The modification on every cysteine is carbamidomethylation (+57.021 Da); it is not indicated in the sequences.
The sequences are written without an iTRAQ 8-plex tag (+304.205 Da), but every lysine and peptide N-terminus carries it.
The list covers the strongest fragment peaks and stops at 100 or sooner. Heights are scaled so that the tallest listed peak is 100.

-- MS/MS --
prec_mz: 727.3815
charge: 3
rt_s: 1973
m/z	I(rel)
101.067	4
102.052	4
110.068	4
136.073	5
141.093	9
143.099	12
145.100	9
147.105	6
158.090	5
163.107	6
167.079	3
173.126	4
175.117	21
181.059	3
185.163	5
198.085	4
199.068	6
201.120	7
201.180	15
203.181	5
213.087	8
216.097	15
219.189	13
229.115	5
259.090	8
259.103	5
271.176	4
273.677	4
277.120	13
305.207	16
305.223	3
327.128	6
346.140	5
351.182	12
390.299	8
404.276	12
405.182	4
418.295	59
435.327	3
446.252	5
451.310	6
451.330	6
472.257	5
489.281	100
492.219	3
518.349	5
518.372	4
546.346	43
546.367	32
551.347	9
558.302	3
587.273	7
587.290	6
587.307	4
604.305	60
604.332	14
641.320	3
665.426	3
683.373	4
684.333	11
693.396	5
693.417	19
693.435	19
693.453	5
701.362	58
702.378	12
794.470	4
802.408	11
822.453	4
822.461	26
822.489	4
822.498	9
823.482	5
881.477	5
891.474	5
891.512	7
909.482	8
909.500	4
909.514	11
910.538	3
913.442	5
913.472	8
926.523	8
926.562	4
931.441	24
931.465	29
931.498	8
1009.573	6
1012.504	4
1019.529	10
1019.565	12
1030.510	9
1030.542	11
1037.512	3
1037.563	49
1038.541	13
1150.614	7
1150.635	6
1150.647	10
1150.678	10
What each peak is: 175.117: y1 | 489.281: y5 | 604.305: y6 | 701.362: y7 | 351.182: y7 2+ | 802.408: y8 | 931.441: y9 | 1030.510: y10 | 418.295: b1 | 546.346: b2 | 693.417: b3 | 822.461: b4 | 909.500: b5 | 1037.563: b6 | 1150.635: b7 | 158.090: y1-NH3 | 271.176: y2-NH3 | 472.257: y5-NH3 | 587.273: y6-NH3 | 684.333: y7-NH3 | 913.442: y9-H2O | 1012.504: y10-H2O | 891.474: b5-H2O | 1019.529: b6-H2O | 390.299: a1 | 665.426: a3 | 794.470: a4 | 198.085: int(SQ-H2O) | 213.087: int(PN[+0.9840]) | 216.097: int(SQ) | 229.115: int(VE) | 277.120: int(FE) | 327.128: int(PN[+0.9840]GG)
Assignment: IQFESQLVETPN[+0.9840]GGSLR
ID confidence: 99%
Could also be: nothing close
Chemical formula: C88[13C]7H154N25[15N]O32 | Monoisotopic mass: 2179.1428 Da | Mass error: -9.2 ppm | Organism: Arachis hypogaea | Precursor neutral mass: 2179.123 Da

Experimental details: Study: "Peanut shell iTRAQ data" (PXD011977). Organism: Arachis hypogaea. Sample conditions: run type: fraction series; material: shell; extract: high-pH reversed-phase peptide fraction; itraq channels: mixed treatment conditions. The enzyme used for digestion was trypsin. Recorded on TripleTOF 5600.